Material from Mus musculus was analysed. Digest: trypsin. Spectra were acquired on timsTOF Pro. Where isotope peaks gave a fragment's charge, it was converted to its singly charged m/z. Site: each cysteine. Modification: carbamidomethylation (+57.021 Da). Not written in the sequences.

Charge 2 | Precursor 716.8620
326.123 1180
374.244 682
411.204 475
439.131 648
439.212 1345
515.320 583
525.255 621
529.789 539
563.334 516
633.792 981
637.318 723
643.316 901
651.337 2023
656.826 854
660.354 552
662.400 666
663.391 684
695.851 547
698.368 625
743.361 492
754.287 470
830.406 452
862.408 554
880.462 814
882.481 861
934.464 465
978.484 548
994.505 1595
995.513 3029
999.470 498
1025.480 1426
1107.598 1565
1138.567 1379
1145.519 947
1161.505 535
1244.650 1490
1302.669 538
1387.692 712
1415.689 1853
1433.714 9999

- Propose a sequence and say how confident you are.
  {"MGHLNSMNIFLR": 0.99}

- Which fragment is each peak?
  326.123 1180 b3
374.244 682 int IFL
411.204 475 n/a
439.131 648 n/a
439.212 1345 b4
515.320 583 n/a
525.255 621 n/a
529.789 539 n/a
563.334 516 n/a
633.792 981 n/a
637.318 723 n/a
643.316 901 n/a
651.337 2023 y11++
656.826 854 n/a
660.354 552 n/a
662.400 666 y5
663.391 684 n/a
695.851 547 n/a
698.368 625 n/a
743.361 492 n/a
754.287 470 b7-NH3
830.406 452 n/a
862.408 554 n/a
880.462 814 y7
882.481 861 n/a
934.464 465 n/a
978.484 548 n/a
994.505 1595 y8
995.513 3029 n/a
999.470 498 n/a
1025.480 1426 n/a
1107.598 1565 y9
1138.567 1379 n/a
1145.519 947 b10
1161.505 535 n/a
1244.650 1490 y10
1302.669 538 n/a
1387.692 712 n/a
1415.689 1853 n/a
1433.714 9999 n/a

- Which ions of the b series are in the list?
  b3, b4 and b10.

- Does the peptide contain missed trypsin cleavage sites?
  None.